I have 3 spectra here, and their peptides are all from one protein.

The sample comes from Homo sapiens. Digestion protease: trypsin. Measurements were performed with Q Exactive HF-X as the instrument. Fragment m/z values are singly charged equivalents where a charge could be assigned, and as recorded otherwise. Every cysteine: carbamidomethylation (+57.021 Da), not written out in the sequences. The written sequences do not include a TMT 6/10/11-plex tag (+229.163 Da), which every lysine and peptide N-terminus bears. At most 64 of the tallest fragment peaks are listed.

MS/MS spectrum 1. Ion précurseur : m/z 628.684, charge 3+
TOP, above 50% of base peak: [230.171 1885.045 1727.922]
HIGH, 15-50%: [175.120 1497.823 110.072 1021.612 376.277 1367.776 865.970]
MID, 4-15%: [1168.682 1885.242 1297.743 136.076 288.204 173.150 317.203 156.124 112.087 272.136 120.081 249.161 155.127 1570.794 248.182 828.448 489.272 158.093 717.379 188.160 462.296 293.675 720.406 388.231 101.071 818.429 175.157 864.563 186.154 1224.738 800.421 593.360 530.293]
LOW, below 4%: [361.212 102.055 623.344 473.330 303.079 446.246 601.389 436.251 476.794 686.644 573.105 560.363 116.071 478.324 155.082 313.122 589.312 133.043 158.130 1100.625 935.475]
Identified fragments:
y1	175.12
y3	388.23
b1	317.20
b2	446.25
b5	1021.61
b6	1168.68
b8	1367.78
y1-NH3	158.09
y2-NH3	272.14
imm(Q)	101.07
imm(E)	102.06
imm(R-NH3)	112.09
imm(F)	120.08
cleaved tag	230.17
Leading candidate: SEKFAFQAEVNR
Match confidence: near certain, 99%
Alternative assignments: nothing close

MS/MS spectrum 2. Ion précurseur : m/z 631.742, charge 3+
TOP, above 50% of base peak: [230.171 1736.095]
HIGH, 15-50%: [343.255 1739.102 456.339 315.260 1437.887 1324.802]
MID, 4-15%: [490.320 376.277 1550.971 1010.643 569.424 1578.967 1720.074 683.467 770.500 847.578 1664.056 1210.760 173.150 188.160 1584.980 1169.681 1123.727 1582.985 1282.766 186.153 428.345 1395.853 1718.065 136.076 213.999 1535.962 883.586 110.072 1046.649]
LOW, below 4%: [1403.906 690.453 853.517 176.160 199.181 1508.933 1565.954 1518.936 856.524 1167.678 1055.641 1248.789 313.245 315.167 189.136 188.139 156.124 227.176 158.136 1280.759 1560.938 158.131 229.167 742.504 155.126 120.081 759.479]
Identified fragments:
y1	376.28
y2	490.32
y3	847.58
y4	1010.64
y5	1123.73
y6	1210.76
y7	1324.80
y8	1437.89
y9	1550.97
b1	343.26
b2	456.34
b3	569.42
b4	683.47
b5	770.50
b6	883.59
b7	1046.65
b8	1403.91
b9++	759.48
a1	315.26
a2	428.35
a5	742.50
internal II-CO	199.18
internal II	227.18
internal INS	315.17
imm(Y)	136.08
cleaved tag	230.17
Leading candidate: LIINSLYKNK
Match confidence: near certain, 99%
Alternative assignments: nothing close

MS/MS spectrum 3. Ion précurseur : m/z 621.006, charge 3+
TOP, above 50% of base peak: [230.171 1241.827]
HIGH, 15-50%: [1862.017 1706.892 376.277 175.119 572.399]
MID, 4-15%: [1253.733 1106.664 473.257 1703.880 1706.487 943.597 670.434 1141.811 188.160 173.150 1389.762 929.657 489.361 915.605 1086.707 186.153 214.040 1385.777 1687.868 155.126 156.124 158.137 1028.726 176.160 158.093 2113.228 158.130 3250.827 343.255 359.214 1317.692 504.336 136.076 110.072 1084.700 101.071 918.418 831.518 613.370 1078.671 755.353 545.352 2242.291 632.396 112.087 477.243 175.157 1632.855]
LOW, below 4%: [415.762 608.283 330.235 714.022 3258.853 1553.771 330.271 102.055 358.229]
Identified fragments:
y1	175.12
y5	477.24
y6	608.28
y7	755.35
y8	918.42
b1	358.23
b2	473.26
b3++	415.76
b4	943.60
b5	1106.66
b6	1253.73
y1-NH3	158.09
a1	330.24
a4	915.61
a5	1078.67
imm(Q)	101.07
imm(R-NH3)	112.09
imm(Y)	136.08
cleaved tag	230.17
Leading candidate: QDKIYFMAGSSR
Match confidence: near certain, 99%
Alternative assignments: nothing close

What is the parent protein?
Endoplasmin (HSP90B1, P14625).

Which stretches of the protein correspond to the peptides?
SEKFAFQAEVNR (73-84), LIINSLYKNK (88-97), QDKIYFMAGSSR (535-546).

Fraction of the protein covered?
34 of its 803 residues (4%).